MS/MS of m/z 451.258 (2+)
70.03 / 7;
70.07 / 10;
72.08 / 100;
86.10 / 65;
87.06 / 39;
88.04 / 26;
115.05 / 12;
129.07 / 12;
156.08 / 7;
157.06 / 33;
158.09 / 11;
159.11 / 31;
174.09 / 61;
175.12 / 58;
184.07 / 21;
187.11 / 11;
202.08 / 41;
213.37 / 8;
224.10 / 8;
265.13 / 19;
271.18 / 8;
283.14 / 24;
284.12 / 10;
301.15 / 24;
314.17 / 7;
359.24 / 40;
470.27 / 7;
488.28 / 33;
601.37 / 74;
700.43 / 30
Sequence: NSVLEALR
Assignment confidence: 99%
Other candidates: none found
PTMs: none
Molecular formula: C38H68N12O13
Matched intensity: 83%
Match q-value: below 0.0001
Order not shown by the fragments: N1-S2, A6-L7
Interpreted peaks: 72.08 immonium V | 601.37 y5 | 86.10 immonium L/I | 174.09 a2 | 175.12 y1 | 202.08 b2 | 359.24 y3 | 87.06 a1 | 488.28 y4 | 159.11 int(SV-28) | 700.43 y6 | 283.14 b3-18 | 301.15 b3 | 184.07 b2-18 | 187.11 int(SV) | 158.09 y1-17 | 284.12 b3-17 | 271.18 y2-17 | 314.17 int(LEA) | 470.27 y4-18

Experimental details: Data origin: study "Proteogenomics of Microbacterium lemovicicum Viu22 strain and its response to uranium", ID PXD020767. The biological source of the sample is Microbacterium sp. LEw-1055. Conditions of this sample: strain: Viu22. The enzyme used for digestion was trypsin. Acquisition instrument: Q Exactive HF.